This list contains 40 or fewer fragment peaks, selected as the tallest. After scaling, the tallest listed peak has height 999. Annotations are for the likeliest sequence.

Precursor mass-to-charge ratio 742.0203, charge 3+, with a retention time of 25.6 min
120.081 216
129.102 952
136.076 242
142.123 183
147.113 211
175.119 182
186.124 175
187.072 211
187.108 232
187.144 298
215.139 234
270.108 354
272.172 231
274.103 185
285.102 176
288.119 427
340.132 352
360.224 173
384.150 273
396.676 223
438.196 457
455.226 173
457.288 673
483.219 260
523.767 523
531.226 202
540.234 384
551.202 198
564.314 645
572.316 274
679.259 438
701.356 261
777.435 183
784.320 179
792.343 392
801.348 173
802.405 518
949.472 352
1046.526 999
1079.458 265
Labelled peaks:
- imm F, 120.081
- y1-H2O, 129.102
- y1, 147.113
- internal EG, 187.072
- internal LT-CO, 187.144
- internal LT, 215.139
- internal PGD, 270.108
- b2, 285.102
- internal TEG, 288.119
- b5++, 340.132
- y3, 360.224
- internal PGDN, 384.150
- b6++, 396.676
- b7-H2O++, 438.196
- internal PGDNV, 483.219
- y10++, 523.767
- b9-H2O++, 531.226
- b9++, 540.234
- b4, 551.202
- y5, 564.314
- b5, 679.259
- b6, 792.343
- y9, 949.472
- y10, 1046.526
- b9, 1079.458
Interpretation: M(ox)HHEQLTEGVPGDNVGFNVK [0.98]
Modified residues: oxidation on M1
Calculated mass: 2223.0379 Da
Precursor mass error: +0.5 ppm
Explained intensity: 70%
Backbone bonds with an ion: 10 of 19
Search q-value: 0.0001

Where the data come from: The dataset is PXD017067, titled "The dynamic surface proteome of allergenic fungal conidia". The study profiles surface-exposed and secreted proteins of allergenic fungal conidia by trypsin shaving, comparing the Aspergillus fumigatus surface proteome across growth temperatures and germination stages, and extends the comparison to Alternaria alternata, Penicillium rubens and Cladosporium herbarum. Digestion enzyme: trypsin. Source instrument: Q Exactive.